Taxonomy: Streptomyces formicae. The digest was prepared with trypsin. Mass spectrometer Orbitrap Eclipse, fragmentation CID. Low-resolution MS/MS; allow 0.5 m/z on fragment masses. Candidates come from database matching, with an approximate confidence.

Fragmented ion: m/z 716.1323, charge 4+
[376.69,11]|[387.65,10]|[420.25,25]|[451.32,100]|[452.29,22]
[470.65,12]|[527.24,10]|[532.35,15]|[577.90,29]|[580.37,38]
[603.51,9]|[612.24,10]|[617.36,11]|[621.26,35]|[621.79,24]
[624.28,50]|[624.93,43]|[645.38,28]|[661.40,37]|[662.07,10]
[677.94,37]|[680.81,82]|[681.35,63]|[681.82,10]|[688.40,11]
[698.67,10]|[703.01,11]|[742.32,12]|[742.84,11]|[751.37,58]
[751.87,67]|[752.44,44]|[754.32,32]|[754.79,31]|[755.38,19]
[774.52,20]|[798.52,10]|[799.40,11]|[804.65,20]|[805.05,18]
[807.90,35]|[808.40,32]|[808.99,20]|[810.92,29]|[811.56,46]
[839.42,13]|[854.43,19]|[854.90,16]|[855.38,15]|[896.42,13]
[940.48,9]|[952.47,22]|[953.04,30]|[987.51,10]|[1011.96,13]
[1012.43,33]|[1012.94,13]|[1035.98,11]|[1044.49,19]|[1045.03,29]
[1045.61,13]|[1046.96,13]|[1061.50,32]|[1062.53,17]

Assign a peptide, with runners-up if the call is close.
- [TMTpro]-INEIDGDWLFLSTLTSDGEK[TMTpro] (99%)

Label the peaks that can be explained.
- y(1), 451.32
- y(2), 580.37
- y(4), 752.44
- y(4)²⁺, 376.69
- y(5), 839.42
- y(5)²⁺, 420.25
- y(6), 940.48
- y(8)²⁺, 577.90
- y(10)²⁺, 677.94
- y(11)²⁺, 751.87
- y(12)²⁺, 807.90
- b(2), 532.35
- b(3), 661.40
- b(4), 774.52
- b(7), 1061.50
- b(10)²⁺, 754.32
- b(11)²⁺, 810.92
- b(12)²⁺, 854.43
- b(15)²⁺, 1012.43
- y(16)²⁺ or b(7)-NH3, 1044.49
- y(1) M+1, 452.29
- b(7) M+1, 1062.53